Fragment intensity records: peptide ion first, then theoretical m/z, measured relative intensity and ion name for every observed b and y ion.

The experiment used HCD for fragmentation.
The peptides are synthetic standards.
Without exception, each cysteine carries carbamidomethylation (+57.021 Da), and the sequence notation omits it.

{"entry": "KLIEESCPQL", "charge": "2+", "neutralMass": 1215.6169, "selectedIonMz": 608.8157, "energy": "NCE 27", "MZ": [860.418, 357.213, 1085.530, 132.102, 613.356, 700.388, 355.270, 484.313, 260.160, 957.471, 517.244, 242.186, 543.268, 430.713], "I": [100, 40, 15, 10, 10, 10, 7, 6, 5, 5, 4, 3, 3, 2], "annotation": ["b7", "y3", "b9", "y1", "b5", "b6", "b3", "b4", "y2", "b8", "y4", "b2", "b9++", "b7++"]}

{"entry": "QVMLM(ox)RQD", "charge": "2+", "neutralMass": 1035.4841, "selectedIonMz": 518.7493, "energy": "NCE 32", "MZ": [809.364, 678.324, 565.240, 418.204, 228.134, 405.186, 339.666, 908.433, 359.175, 134.045], "I": [100, 70, 69, 34, 25, 10, 9, 9, 5, 4], "annotation": ["y6", "y5", "y4", "y3", "b2", "y6++", "y5++", "y7", "b3", "y1"]}

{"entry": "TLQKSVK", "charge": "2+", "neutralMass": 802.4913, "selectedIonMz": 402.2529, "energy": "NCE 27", "MZ": [589.367, 215.139, 351.729, 147.113, 461.308, 333.213, 702.451, 343.198, 558.325, 246.181, 295.187, 657.393, 471.293], "I": [100, 36, 28, 23, 22, 17, 14, 5, 5, 4, 4, 4, 2], "annotation": ["y5", "b2", "y6++", "y1", "y4", "y3", "y6", "b3", "b5", "y2", "y5++", "b6", "b4"]}

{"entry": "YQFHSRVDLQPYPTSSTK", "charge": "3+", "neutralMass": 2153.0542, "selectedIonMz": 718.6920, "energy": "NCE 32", "MZ": [620.325, 880.441, 637.817, 292.129, 931.973, 858.439, 517.246, 573.788, 440.724, 1274.628, 147.113, 1033.485, 523.272, 686.344, 783.388, 789.910, 1146.569, 422.225, 767.875, 439.198, 248.160, 310.666, 335.193, 410.198, 576.257], "I": [100, 90, 67, 50, 50, 42, 40, 21, 17, 17, 15, 15, 12, 12, 12, 12, 12, 10, 10, 6, 4, 4, 4, 4, 4], "annotation": ["y6", "y8", "b10++", "b2", "y16++", "y15++", "b8++", "b9++", "y8++", "b10", "y1", "b8", "y5", "b11++", "y7", "y14++", "b9", "y4", "b12++", "b3", "y2", "y6++", "y3", "b6++", "b4"]}

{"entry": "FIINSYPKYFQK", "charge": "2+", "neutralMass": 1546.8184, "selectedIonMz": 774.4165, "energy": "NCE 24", "MZ": [644.340, 810.451, 261.160, 1174.589, 1287.673, 973.514, 1060.546, 587.798, 147.113, 700.882, 374.244, 422.240, 575.319, 701.364, 1273.662, 275.171, 585.303, 1126.593, 1401.720, 488.287, 738.382, 530.777, 713.398], "I": [100, 57, 51, 41, 33, 25, 25, 19, 12, 11, 10, 10, 9, 8, 8, 7, 7, 7, 7, 6, 6, 2, 2], "annotation": ["y10++", "y6", "b2", "y9", "y10", "y7", "y8", "y9++", "y1", "y11++", "b3", "y3", "b5", "b11++", "b10", "y2", "y4", "b9", "b11", "b4", "b6", "y8++", "y5"]}

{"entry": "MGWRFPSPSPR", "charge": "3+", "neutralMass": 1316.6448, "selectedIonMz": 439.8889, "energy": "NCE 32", "MZ": [593.809, 456.257, 565.299, 640.341, 175.119, 272.172, 543.289, 359.204, 678.318, 787.410, 228.632, 472.259, 531.250, 189.069, 862.403], "I": [100, 36, 21, 12, 8, 7, 7, 6, 6, 6, 5, 5, 5, 3, 1], "annotation": ["y10++", "y4", "y9++", "y6", "y1", "y2", "y5", "y3", "b5", "y7", "y4++", "y8++", "b4", "b2", "b7"]}

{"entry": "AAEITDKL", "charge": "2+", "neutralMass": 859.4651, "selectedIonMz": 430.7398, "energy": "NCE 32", "MZ": [143.081, 476.271, 260.197, 589.356, 375.224, 272.124, 718.398, 132.102, 789.435, 238.639, 486.256, 295.181, 385.208], "I": [100, 94, 60, 50, 42, 39, 37, 17, 15, 7, 3, 2, 2], "annotation": ["b2", "y4", "y2", "y5", "y3", "b3", "y6", "y1", "y7", "y4++", "b5", "y5++", "b4"]}